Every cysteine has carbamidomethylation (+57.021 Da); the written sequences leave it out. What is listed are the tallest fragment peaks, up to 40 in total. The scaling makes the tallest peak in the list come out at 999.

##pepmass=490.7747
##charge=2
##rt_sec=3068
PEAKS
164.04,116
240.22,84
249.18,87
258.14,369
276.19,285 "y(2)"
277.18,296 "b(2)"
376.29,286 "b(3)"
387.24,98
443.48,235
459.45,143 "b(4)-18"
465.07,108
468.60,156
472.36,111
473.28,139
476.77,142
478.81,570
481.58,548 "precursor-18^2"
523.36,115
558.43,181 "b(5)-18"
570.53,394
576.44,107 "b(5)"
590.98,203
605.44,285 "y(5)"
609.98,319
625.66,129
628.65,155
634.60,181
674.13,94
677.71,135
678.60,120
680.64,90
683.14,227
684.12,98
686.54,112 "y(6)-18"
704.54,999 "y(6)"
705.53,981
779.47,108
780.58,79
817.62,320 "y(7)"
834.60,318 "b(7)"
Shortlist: {"[Delta:H(2)C(2)]-HLVTVEEK": 0.85}
PTMs: an acetaldehyde adduct on the N-terminus; Calculated mass: 979.5338 Da; Precursor error: +1.0 ppm; Cleavages seen: 6 of 7; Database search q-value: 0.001; Protein: Large ribosomal subunit protein uL30 (rpmD, A6QJ74); Position in protein: 52-59; Taxon: Staphylococcus aureus; Measured neutral mass: 979.535 Da; Residues the ladder does not order: T4-V5

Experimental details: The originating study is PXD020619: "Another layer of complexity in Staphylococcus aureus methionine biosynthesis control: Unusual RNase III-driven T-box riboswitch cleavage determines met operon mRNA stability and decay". Sampled organism(s): Staphylococcus aureus subsp. aureus str. Newman. Digested with trypsin. Fragmented using CID. The fragment scans are low resolution (about ±0.5 m/z).